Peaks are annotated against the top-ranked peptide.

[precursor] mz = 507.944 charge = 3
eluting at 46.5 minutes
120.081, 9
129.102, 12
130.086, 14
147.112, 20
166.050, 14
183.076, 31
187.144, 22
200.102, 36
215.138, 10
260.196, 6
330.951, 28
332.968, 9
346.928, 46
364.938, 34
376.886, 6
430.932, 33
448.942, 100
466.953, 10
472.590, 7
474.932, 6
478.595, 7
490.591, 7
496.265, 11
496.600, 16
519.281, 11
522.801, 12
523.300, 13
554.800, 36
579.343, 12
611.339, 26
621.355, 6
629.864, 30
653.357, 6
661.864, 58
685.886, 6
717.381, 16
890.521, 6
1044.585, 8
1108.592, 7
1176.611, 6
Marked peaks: 147.11 y1 +K, 260.20 y2 +L, 890.52 y7, 519.28 y8++ +M(ox), 1108.59 y9 +A, 554.80 y9++, 611.34 y10++ +L, 661.86 y11++ +T, 200.10 b2 +AQ, 129.10 y1-H2O, 130.09 y1-NH3, 522.80 y9-CH4SO++, 579.34 y10-CH4SO++, 629.86 y11-CH4SO++, 653.36 y11-NH3++, 717.38 y12-NH3++, 183.08 b2-NH3, 120.08 F immonium, 523.30 y9-CH4SO++ 13C
Match: AQTLAM(ox)NVRNFLK
Posterior probability: 0.99
Competing matches: none
Formula: C66H112N20O19S
Calculated monoisotopic mass: 1520.8133 Da
Cleavages seen: 7 of 12
From protein: MHC class I polypeptide-related sequence A (MICA, Q29983)
Position in protein: 158-170
Organism: Homo sapiens
Order taken from the database: A1-Q2, N7-F11

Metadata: Sample organism: Homo sapiens. Digestion was done with trypsin. Fragmentation mode: HCD.